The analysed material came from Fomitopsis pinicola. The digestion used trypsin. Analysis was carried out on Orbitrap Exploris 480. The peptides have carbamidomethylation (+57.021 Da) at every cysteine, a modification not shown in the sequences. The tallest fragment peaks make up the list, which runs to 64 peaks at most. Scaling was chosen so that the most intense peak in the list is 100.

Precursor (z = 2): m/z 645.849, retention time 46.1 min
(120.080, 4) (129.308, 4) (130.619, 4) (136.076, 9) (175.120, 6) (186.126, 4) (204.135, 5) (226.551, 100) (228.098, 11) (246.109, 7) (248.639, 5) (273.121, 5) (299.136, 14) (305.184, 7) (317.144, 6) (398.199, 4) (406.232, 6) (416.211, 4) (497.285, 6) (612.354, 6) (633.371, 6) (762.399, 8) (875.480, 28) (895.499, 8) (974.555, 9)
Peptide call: SGTAVIENLTTGK (99%)
Chemical formula: C54H95N15O21 | Calculated mass: 1289.6827 Da | Intensity explained: 41% | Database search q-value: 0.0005 | Protein: Aspergillopepsin (FOMPIDRAFT_1119172, S8EAB0) | Residues: 163-175 | Order taken from the database: S1-T3, E7-L9, G12-K13
Peak labels:
(120.080, 4) [?] (129.308, 4) [?] (130.619, 4) [?] (136.076, 9) [?] (175.120, 6) [?] (186.126, 4) [y2-H2O] (204.135, 5) [y2] (226.551, 100) [?] (228.098, 11) [b3-H2O] (246.109, 7) [b3] (248.639, 5) [?] (273.121, 5) [?] (299.136, 14) [b4-H2O] (305.184, 7) [y3] (317.144, 6) [b4] (398.199, 4) [b5-H2O] (406.232, 6) [y4] (416.211, 4) [b5] (497.285, 6) [?] (612.354, 6) [?] (633.371, 6) [?] (762.399, 8) [y7] (875.480, 28) [y8] (895.499, 8) [?] (974.555, 9) [y9]